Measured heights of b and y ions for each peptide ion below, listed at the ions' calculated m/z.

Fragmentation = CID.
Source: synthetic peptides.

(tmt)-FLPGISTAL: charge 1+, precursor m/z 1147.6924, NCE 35
377.239 [29] b1+
490.323 [90] b2+
587.375 [4] b3+
644.397 [37] b4+
658.377 [100] y7+
757.481 [84] b5+
771.461 [38] y8+
844.513 [41] b6+
945.561 [47] b7+
1016.598 [100] b8+

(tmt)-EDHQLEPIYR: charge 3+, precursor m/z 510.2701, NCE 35
175.119 [2] y1+
274.663 [9] y4++
306.153 [11] b3++
338.182 [5] y2+
339.184 [1] y5++
359.213 [5] b1+
370.182 [84] b4++
426.724 [43] b5++
451.266 [23] y3+
459.756 [7] y7++
474.240 [18] b2+
491.246 [100] b6++
528.285 [10] y8++
539.772 [1] b7++
548.319 [91] y4+
585.799 [2] y9++
596.314 [8] b8++
611.299 [47] b3+
677.362 [42] y5+
739.357 [4] b4+
790.446 [43] y6+
918.504 [4] y7+
981.484 [3] b6+

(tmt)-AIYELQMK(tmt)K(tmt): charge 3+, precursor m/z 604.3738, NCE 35
188.642 [3] y1++
301.207 [24] b1+
367.270 [7] y2++
376.276 [28] y1+
414.291 [24] b2+
432.791 [21] y3++
496.820 [21] y4++
553.362 [100] y5++
577.355 [14] b3+
617.883 [14] y6++
699.415 [72] y7++
706.397 [48] b4+
718.423 [45] b8++
733.534 [10] y2+
755.957 [59] y8++
819.481 [34] b5+
864.574 [10] y3+
947.540 [14] b6+
992.633 [3] y4+
1078.580 [7] b7+

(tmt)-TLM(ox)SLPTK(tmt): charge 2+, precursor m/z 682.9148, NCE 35
331.218 [13] b1+
376.276 [13] y1+
444.302 [17] b2+
461.267 [3] y6++
477.323 [4] y2+
517.810 [1] y7++
574.376 [100] y3+
591.337 [14] b3+
687.460 [3] y4+
774.492 [20] y5+
791.453 [45] b5+
888.506 [3] b6+
921.528 [13] y6+
989.554 [4] b7+
1034.612 [7] y7+

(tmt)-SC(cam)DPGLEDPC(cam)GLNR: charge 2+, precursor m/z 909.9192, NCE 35
317.202 [1] b1+
477.233 [2] b2+
592.260 [73] b3+
716.351 [100] y6+
746.334 [1] b5+
831.378 [4] y7+
859.418 [2] b6+
960.420 [1] y8+
988.461 [5] b7+
1103.488 [78] b8+
1227.579 [69] y11+
1644.719 [1] b13+

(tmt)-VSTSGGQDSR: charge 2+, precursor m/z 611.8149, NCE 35
175.119 [2] y1+
262.151 [63] y2+
329.239 [8] b1+
377.178 [2] y3+
416.271 [4] b2+
505.237 [2] y4+
517.318 [5] b3+
562.258 [5] y5+
604.350 [7] b4+
619.279 [3] y6+
661.372 [4] b5+
706.311 [4] y7+
718.393 [3] b6+
807.359 [3] y8+
846.452 [10] b7+
894.391 [19] y9+
961.479 [100] b8+
1048.511 [7] b9+

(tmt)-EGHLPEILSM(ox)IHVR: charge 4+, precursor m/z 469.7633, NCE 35
175.119 [2] y1+
274.187 [3] y2+
277.150 [22] b3++
333.692 [15] b4++
359.213 [1] b1+
379.703 [3] y6++
382.219 [1] b5++
404.225 [100] y10+++
411.246 [6] y3+
416.234 [2] b2+
436.245 [3] y7++
441.920 [13] y11+++
446.740 [5] b6++
492.787 [9] y8++
503.282 [4] b7++
506.613 [3] y13+++
524.330 [4] y4+
534.955 [2] b12+++
553.293 [35] b3+
557.308 [4] y9++
559.824 [3] b8++
567.978 [1] b13+++
605.834 [75] y10++
662.376 [3] y11++
666.377 [25] b4+
671.366 [1] y5+
676.858 [1] b10++
758.398 [4] y6+
759.417 [2] y13++
871.482 [2] y7+
984.566 [2] y8+

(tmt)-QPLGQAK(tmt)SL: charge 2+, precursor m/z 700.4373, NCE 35
358.229 [44] b1+
455.282 [2] b2+
521.827 [10] y8++
568.366 [8] b3+
576.392 [7] y3+
591.374 [18] b7++
625.387 [6] b4+
634.890 [15] b8++
647.429 [9] y4+
753.446 [5] b5+
775.488 [3] y5+
824.483 [8] b6+
832.509 [16] y6+
945.593 [3] y7+
1042.646 [100] y8+

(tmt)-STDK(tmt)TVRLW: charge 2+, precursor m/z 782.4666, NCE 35
317.202 [4] b1+
318.181 [1] y2+
418.250 [4] b2+
445.771 [1] b4++
474.282 [4] y3+
496.295 [6] b5++
516.332 [100] y6++
533.277 [75] b3+
545.829 [7] b6++
573.351 [10] y4+
623.880 [53] b7++
624.369 [42] y8++
674.398 [25] y5+
680.422 [32] b8++
890.535 [4] b4+
991.582 [5] b5+
1031.656 [78] y6+
1090.651 [6] b6+
1146.683 [4] y7+
1247.731 [5] y8+